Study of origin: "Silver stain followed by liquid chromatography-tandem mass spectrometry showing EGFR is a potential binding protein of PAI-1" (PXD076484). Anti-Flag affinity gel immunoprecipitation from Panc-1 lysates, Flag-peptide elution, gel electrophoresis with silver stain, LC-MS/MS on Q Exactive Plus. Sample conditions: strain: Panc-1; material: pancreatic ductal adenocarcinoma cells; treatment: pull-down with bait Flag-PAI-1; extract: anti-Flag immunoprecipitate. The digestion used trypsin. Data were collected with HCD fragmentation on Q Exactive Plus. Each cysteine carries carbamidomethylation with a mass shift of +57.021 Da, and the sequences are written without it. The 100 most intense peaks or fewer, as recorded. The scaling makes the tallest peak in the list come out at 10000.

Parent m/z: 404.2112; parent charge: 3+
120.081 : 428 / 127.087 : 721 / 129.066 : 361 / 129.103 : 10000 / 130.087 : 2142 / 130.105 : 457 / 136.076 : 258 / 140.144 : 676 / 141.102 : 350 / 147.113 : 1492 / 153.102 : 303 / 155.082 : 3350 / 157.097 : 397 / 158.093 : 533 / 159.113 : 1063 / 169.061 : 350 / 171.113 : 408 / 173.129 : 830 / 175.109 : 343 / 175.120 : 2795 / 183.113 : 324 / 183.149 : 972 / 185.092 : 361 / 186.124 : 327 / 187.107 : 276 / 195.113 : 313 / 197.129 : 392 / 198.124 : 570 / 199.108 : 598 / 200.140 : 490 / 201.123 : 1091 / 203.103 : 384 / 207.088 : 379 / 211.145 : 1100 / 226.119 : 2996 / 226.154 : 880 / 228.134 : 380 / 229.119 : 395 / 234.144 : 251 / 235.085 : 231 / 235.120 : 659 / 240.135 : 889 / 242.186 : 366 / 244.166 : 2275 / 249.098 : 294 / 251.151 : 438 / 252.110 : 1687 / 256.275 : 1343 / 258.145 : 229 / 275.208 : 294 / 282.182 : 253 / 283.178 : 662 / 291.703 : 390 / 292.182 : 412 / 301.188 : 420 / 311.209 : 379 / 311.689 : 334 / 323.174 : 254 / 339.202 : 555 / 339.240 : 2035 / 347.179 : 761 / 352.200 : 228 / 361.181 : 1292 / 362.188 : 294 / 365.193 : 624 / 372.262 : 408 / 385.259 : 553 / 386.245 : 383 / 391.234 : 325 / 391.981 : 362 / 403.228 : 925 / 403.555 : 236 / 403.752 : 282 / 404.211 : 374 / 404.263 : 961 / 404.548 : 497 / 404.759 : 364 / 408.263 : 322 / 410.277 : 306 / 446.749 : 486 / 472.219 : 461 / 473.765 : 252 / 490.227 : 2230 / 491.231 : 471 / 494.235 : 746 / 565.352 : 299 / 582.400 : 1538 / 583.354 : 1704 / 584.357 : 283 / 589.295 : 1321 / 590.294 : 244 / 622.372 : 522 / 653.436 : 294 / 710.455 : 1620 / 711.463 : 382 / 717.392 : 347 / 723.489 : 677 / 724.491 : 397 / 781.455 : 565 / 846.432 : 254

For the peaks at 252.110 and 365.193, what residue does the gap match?
The two peaks differ by 113.083; this matches leucine or isoleucine (L/I), residue mass 113.084.

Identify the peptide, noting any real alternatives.
HNLEKVEGER (high)

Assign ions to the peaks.
175.120 y1, 361.181 y3, 490.227 y4, 589.295 y5, 717.392 y6, 846.432 y7, 252.110 b2, 365.193 b3, 494.235 b4, 158.093 y1-NH3, 472.219 y4-H2O, 235.085 b2-NH3, 347.179 b3-H2O, 352.200 b6-H2O++, 404.211 precursor+++, 362.188 y3 isotope, 404.548 precursor+++ isotope, 491.231 y4 isotope, 590.294 y5 isotope

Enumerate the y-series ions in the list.
y1, y3, y4, y5, y6 and y7.

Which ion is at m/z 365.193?
At m/z 365.193: b3, corresponding to the first 3 residues (HNL), charge 1+.